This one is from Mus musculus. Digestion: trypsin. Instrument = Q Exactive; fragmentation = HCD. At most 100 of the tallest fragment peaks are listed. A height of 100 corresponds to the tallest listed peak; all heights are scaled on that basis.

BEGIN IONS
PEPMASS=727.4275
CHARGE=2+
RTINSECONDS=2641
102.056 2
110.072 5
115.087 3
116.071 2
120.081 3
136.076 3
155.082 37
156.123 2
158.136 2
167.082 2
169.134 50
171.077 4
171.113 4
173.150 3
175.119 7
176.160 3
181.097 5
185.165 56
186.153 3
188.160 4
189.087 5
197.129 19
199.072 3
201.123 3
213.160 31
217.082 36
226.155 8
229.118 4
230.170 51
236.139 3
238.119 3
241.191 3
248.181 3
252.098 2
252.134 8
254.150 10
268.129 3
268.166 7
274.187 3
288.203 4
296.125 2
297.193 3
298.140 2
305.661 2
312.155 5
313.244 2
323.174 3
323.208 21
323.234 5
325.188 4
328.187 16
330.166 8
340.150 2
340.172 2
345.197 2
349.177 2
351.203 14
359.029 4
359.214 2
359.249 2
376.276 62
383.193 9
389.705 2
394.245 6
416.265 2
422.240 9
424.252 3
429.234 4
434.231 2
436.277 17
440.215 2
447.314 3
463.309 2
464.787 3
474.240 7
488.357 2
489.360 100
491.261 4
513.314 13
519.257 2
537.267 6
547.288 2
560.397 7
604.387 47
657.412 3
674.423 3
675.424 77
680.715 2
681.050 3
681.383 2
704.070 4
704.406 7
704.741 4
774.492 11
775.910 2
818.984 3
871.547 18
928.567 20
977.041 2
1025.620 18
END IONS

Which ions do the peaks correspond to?
mz,ion
155.082,internal PG
169.134,internal PV-CO
171.113,internal VA
185.165,a2
189.087,internal DT-CO
197.129,internal PV
199.072,internal DT-H2O
201.123,internal LD-CO
213.160,b2
217.082,internal DT
229.118,internal LD
230.170,whole tag
252.134,internal PGP
254.150,internal GPV
268.166,internal PVA
312.155,internal LDT-H2O
325.188,internal GPVA
328.187,b3
330.166,internal LDT
351.203,internal PGPV
359.249,y1-NH3
376.276,y1
383.193,internal PVAD
422.240,internal PGPVA
429.234,b4
436.277,y6(2+)
464.787,y7(2+)
489.360,y2
513.314,y8(2+)
537.267,internal PGPVAD
604.387,y3
657.412,y4-H2O
675.424,y4
774.492,y5
871.547,y6
928.567,y7
1025.620,y8

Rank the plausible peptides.
VLDTPGPVADLK[TMT6plex] - high

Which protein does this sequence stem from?
Titin (Ttn, A2ASS6), residues 20484 to 20495.

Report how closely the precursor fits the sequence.
Taking 727.4268 as the calculated m/z, the error equals +0.9 ppm.